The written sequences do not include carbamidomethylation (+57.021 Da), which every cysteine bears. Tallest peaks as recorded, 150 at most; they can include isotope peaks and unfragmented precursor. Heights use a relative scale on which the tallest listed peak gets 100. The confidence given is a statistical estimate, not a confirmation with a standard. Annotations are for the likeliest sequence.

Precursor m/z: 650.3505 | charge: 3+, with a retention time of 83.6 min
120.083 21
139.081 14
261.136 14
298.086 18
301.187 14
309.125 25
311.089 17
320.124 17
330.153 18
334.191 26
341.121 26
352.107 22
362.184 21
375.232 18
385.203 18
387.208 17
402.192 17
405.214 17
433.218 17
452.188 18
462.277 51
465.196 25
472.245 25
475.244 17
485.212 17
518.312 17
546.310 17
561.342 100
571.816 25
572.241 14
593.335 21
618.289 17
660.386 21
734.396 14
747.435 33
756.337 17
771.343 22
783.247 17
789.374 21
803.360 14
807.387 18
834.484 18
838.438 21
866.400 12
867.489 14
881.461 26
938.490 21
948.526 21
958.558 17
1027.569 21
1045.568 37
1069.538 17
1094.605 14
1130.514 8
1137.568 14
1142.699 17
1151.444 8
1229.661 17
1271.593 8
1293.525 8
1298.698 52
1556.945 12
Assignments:
120.083: imm(F)
320.124: b3
375.232: y3
405.214: a4
433.218: b4
462.277: y4
561.342: y5
571.816: y11++
747.435: y7
789.374: b8-H2O
807.387: b8
834.484: y8
948.526: y9
1027.569: y10-H2O
1045.568: y10
1229.661: y12
1271.593: b13-H2O
1298.698: y13-H2O
Interpretation: FDGLLSSSPPNSSVVSSLR (confidence 99%)
Mods: none; Elemental formula: C84H137N23O30; Theoretical neutral mass: 1947.9902 Da; Error: +20.2 ppm; Matched intensity: 40%; Cleavages seen: 11 of 18; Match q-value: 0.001; Observed mass: 1948.030 Da; Order taken from the database: F1-G3, L5-S7, S13-V14, S17-R19

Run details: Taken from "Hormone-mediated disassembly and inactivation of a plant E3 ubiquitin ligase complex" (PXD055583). Source species: Arabidopsis thaliana. Peptides were generated by digestion with trypsin. Source instrument: TripleTOF 5600.